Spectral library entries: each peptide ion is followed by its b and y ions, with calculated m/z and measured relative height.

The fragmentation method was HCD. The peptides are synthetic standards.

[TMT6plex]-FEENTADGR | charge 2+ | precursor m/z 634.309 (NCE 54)
<pre>
232.140 (1000) = y2
175.119 (250) = y1
506.281 (220) = b2
377.239 (200) = b1
635.324 (130) = b3
749.367 (70) = b4
347.167 (40) = y3
418.204 (20) = y4
633.295 (20) = y6
519.252 (10) = y5
</pre>

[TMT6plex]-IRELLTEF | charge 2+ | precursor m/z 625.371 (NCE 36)
<pre>
542.832 (1000) = b7^2
478.311 (450) = b6^2
166.086 (360) = y1
854.566 (350) = b5
427.787 (310) = b5^2
371.245 (210) = b4^2
741.482 (210) = b4
1084.656 (210) = b7
955.614 (180) = b6
343.254 (100) = b1
628.398 (80) = b3
907.488 (80) = y7
499.355 (70) = b2
295.129 (50) = y2
396.177 (50) = y3
</pre>

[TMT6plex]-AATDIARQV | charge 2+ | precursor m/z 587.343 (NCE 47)
<pre>
588.319 (1000) = b4
301.207 (300) = b1
586.367 (270) = y5
372.244 (180) = b2
701.394 (170) = y6
473.283 (150) = y4
772.440 (80) = b6
246.145 (60) = y2
464.774 (60) = b7^2
402.246 (40) = y3
118.086 (30) = y1
873.479 (30) = y8
802.442 (10) = y7
</pre>

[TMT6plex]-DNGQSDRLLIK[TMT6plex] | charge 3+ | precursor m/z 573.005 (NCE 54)
<pre>
376.276 (1000) = y1
345.197 (940) = b1
516.262 (610) = b3
459.240 (540) = b2
489.360 (460) = y2
644.320 (350) = b4
846.379 (330) = b6
602.444 (210) = y3
715.528 (120) = y4
731.352 (80) = b5
501.744 (60) = b7^2
</pre>

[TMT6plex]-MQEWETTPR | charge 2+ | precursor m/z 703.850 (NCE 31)
<pre>
933.434 (1000) = b5
474.267 (800) = y4
618.312 (780) = b3
789.389 (620) = y6
361.211 (570) = b1
1046.490 (530) = y8
1135.529 (460) = b7
804.391 (430) = b4
1034.481 (420) = b6
272.172 (410) = y2
489.269 (330) = b2
175.119 (300) = y1
918.432 (240) = y7
373.219 (130) = y3
603.310 (90) = y5
</pre>

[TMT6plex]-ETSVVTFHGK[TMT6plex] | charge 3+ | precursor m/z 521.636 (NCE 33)
<pre>
433.297 (1000) = y2
285.682 (840) = y3^2
570.356 (480) = y3
646.361 (370) = b4
846.477 (270) = b6
745.429 (250) = b5
359.213 (170) = b1
376.276 (170) = y1
547.292 (140) = b3
717.424 (140) = y4
409.740 (120) = y5^2
993.545 (110) = b7
818.472 (90) = y5
565.806 (80) = b8^2
459.274 (40) = y6^2
460.260 (20) = b2
552.324 (20) = y8^2
594.317 (20) = b9^2
602.848 (20) = y9^2
</pre>

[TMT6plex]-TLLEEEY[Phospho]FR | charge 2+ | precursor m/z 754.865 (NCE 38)
<pre>
175.119 (1000) = y1
331.218 (980) = b1
444.302 (820) = b2
944.514 (760) = b6
686.429 (710) = b4
815.471 (620) = b5
557.386 (610) = b3
565.217 (420) = y3
1065.429 (390) = y7
1178.513 (360) = y8
694.260 (350) = y4
1187.543 (220) = b7
952.345 (200) = y6
823.302 (190) = y5
1334.612 (170) = b8
322.187 (160) = y2
</pre>

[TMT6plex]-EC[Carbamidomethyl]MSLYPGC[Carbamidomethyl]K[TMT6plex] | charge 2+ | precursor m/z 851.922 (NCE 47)
<pre>
519.243 (1000) = b2
359.213 (870) = b1
737.316 (850) = b4
650.284 (600) = b3
690.381 (520) = y4
376.276 (350) = y1
593.328 (160) = y3
850.400 (150) = b5
536.306 (120) = y2
853.444 (60) = y5
</pre>

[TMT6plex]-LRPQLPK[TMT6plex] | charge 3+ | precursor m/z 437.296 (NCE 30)
<pre>
473.328 (1000) = y2
237.168 (220) = y2^2
376.276 (140) = y1
250.181 (90) = b2^2
596.408 (90) = b3
298.708 (80) = b3^2
362.737 (80) = b4^2
419.279 (80) = b5^2
586.413 (80) = y3
811.524 (80) = y5
837.551 (50) = b5
467.805 (40) = b6^2
499.355 (40) = b2
343.254 (30) = b1
406.266 (30) = y5^2
484.316 (20) = y6^2
724.467 (20) = b4
293.710 (10) = y3^2
</pre>